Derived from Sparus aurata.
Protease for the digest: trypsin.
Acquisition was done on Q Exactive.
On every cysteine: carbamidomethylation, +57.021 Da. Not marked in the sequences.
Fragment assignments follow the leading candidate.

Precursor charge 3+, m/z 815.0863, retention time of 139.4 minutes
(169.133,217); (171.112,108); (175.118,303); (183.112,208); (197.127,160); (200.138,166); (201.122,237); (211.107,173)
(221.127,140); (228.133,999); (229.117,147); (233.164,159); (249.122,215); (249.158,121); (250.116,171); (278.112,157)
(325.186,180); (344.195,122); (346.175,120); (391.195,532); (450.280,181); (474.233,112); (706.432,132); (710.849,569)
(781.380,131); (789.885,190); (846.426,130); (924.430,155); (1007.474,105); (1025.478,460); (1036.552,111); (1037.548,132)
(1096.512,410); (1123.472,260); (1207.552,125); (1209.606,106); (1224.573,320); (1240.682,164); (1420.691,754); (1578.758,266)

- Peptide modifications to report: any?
  Modifications to report: none.

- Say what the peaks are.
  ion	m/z
b2	228.133
y12	1420.691
y12(2+)	710.849
b3	391.195
y8	1025.478
y9	1096.512
y10	1224.573
y1	175.118
y14	1578.758
int PV-CO	169.133
int TF	249.122
y14(2+)	789.885
y3	450.280
int PVQ	325.186
b2-NH3	211.107
int NY-CO	250.116
a2	200.138
int PV	197.127
int NY	278.112
y7	924.430
int TF-CO	221.127
y15(2+)	846.426
y10-NH3	1207.552
int IG	171.112
y8-H2O	1007.474

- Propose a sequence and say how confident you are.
  1) INYLTFIGTPVQATNMNDFKR 0.99